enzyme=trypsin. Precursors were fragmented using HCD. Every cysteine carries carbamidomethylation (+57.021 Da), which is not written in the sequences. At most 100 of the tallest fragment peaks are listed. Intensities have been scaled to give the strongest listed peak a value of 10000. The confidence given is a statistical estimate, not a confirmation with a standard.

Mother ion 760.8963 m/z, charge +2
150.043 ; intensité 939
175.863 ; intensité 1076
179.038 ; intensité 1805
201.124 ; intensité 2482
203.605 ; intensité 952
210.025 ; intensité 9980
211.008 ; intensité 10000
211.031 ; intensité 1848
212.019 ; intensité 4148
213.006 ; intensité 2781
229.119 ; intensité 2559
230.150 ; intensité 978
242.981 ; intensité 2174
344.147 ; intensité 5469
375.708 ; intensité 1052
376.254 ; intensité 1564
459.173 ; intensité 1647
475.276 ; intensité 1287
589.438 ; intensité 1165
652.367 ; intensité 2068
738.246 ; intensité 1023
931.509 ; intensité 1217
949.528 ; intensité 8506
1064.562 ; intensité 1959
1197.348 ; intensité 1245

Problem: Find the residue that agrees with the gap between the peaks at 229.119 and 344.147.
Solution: Between the peaks lies a gap of 115.028, matching aspartate (D), for which the residue mass is 115.027.

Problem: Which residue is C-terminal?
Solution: Lysine [K].

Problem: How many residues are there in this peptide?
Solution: 13 amino acid residues.

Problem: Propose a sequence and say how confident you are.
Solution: IDDLDPSIFETKK (almost certain)

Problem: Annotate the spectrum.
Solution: a2 201.124; b2 229.119; b3 344.147; y3 376.254; internal DDLD 459.173; y8^2 475.276; y5 652.367; y8-H2O 931.509; y8 949.528; y9 1064.562

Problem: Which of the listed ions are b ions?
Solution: b2 and b3.

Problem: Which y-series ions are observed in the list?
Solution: y3, y5, y8 and y9.

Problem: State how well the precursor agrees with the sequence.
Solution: With a calculated m/z of 760.8958, the error comes to +0.7 ppm.